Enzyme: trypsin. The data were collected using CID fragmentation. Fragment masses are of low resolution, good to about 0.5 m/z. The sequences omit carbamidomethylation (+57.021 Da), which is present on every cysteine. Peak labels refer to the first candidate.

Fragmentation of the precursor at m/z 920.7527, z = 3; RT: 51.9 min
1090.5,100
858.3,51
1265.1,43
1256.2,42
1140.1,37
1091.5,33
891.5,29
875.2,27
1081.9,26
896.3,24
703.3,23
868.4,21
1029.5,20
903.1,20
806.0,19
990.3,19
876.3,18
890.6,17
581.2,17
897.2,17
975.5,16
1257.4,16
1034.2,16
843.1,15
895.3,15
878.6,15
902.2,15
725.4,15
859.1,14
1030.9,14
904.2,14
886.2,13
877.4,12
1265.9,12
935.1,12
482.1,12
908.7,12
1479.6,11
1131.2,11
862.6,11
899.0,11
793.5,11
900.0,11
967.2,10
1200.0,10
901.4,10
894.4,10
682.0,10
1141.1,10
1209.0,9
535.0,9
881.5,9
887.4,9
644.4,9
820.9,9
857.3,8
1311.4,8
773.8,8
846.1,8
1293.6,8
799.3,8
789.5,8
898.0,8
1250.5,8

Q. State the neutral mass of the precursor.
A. The calculation (m/z − 1.00728) × 3 returns 2759.236 Da.

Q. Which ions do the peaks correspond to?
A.
| m/z | ion |
|---|---|
| 1090.5 | y19 2+ |
| 858.3 | y8-NH3 |
| 1265.1 | b23 2+ |
| 1256.2 | b23-H2O 2+ |
| 1140.1 | y20 2+ |
| 875.2 | y8 |
| 703.3 | y6 |
| 868.4 | y23 3+ |
| 1029.5 | b19 2+ |
| 990.3 | y9 |
| 876.3 | y8 M+1 |
| 581.2 | b6 |
| 975.5 | y17 2+ |
| 725.4 | y13 2+ |
| 886.2 | b16 2+ |
| 482.1 | b5 |
| 682.0 | y12 2+ or b7 |
| 1209.0 | y21 2+ |
| 1311.4 | b12 |
| 1293.6 | b24 2+ or b12-H2O |

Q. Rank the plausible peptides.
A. ASGEHVTEEEIESLMKDGDKNNDGR
Conf.: almost certain

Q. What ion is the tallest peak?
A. The ion y19 2+ gives the peak at m/z 1090.5; it corresponds to the last 19 residues (TEEEIESLMKDGDKNNDGR), charge 2+.

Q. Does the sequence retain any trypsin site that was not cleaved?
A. 2 altogether: after K16 and K20.

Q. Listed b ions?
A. b5, b6, b12, b16, b19 and b23.

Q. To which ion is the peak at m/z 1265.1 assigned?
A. For m/z 1265.1, the assignment is b23 2+: the first 23 residues (ASGEHVTEEEIESLMKDGDKNND), charge 2+.